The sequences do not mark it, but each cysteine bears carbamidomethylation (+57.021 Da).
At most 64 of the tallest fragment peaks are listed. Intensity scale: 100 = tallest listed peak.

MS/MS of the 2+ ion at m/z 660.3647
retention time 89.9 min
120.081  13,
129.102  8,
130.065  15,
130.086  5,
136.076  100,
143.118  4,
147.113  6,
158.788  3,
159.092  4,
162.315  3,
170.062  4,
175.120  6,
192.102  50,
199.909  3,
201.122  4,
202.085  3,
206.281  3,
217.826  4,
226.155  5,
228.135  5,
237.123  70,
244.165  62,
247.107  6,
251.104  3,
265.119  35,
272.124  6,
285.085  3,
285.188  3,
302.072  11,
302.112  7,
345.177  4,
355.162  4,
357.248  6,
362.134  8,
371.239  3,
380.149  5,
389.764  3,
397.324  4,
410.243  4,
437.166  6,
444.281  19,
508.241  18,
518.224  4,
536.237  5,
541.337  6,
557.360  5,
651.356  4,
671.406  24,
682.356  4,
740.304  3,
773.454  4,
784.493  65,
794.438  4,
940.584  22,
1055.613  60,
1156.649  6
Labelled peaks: 147.113 -> y1; 244.165 -> y2; 357.248 -> y3; 444.281 -> y4; 557.360 -> y5; 671.406 -> y6; 784.493 -> y7; 940.584 -> y9; 1055.613 -> y10; 1156.649 -> y11; 265.119 -> b2; 380.149 -> b3; 437.166 -> b4; 536.237 -> b5; 129.102 -> y1-H2O; 130.086 -> y1-NH3; 226.155 -> y2-H2O; 247.107 -> b2-H2O; 362.134 -> b3-H2O; 518.224 -> b5-H2O; 237.123 -> a2; 508.241 -> a5; 651.356 -> precursor-H2O++; 201.122 -> int. IS; 228.135 -> int. LN; 272.124 -> int. DGV; 136.076 -> imm(Y)
Assignment: YTDGVLNISLPK
Confidence: confident
Calculated monoisotopic mass: 1318.7133 Da
Matched intensity: 75%
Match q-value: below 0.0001
From protein: Heat-shock protein Hsp20 (BSQ49_11185, A0A3S6QRJ1)
Species: Liquorilactobacillus hordei
Neutral mass: 1318.715 Da

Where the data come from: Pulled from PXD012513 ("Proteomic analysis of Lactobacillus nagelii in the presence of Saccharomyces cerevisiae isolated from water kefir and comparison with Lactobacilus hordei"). Recorded for this sample: organism: Liquorilactobacillus hordei; strain: TMW 1.1822; material: whole culture cells; treatment: none (single culture); time: 10 hour; medium: water kefir medium. Digested with trypsin. The measurements used Q Exactive HF as the mass spectrometer and HCD for fragmentation.